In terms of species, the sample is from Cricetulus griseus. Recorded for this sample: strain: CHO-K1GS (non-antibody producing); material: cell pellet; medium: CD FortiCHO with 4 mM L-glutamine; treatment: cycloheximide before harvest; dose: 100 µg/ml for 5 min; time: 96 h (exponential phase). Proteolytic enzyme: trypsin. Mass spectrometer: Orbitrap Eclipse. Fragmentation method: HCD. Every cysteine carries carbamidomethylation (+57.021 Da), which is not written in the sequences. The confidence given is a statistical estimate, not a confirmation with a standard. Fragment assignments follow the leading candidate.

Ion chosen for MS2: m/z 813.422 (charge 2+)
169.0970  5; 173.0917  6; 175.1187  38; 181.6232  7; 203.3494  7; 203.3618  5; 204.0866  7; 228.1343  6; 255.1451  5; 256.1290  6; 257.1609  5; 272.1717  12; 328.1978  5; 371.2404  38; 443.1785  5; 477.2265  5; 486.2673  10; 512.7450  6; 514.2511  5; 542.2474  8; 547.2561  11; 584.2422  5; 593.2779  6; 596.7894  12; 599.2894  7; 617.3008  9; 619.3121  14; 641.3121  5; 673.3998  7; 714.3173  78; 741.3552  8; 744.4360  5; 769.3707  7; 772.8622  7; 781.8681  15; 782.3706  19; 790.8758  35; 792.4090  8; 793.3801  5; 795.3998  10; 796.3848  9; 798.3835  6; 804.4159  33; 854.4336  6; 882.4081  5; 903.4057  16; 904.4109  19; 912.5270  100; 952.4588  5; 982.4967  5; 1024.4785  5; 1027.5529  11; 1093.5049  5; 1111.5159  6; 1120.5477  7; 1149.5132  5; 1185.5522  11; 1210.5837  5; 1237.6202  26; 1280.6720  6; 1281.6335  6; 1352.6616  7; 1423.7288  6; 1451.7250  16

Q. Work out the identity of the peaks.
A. 169.0970 [internal PA]; 173.0917 [a2]; 175.1187 [y1]; 257.1609 [y2-NH3]; 328.1978 [y3-NH3]; 477.2265 [b9++]; 512.7450 [b10++]; 547.2561 [b11-H2O++]; 596.7894 [b12-H2O++]; 599.2894 [b5]; 641.3121 [b13++]; 673.3998 [y7]; 714.3173 [b6]; 744.4360 [y8]; 804.4159 [precursor-H2O++]; 882.4081 [b8]; 912.5270 [y10]; 1024.4785 [b10]; 1027.5529 [y11]; 1093.5049 [b11-H2O]; 1111.5159 [b11]; 1210.5837 [b12]; 1280.6720 [y13-NH3]; 1352.6616 [b14]; 1423.7288 [a15]; 1451.7250 [b15]

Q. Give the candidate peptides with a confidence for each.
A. [+42.0106]-ASQNRDPAAASVAAVR [0.99]

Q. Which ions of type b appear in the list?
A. b5, b6, b8, b9, b10, b11, b12, b13, b14 and b15.

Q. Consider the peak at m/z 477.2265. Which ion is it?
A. m/z 477.2265 represents b9++, namely the first 9 residues (ASQNRDPAA), charge 2+.

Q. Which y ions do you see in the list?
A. y1, y7, y8, y10 and y11.

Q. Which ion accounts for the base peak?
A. At m/z 912.5270 the ion is y10, which denotes the last 10 residues (PAAASVAAVR), charge 1+.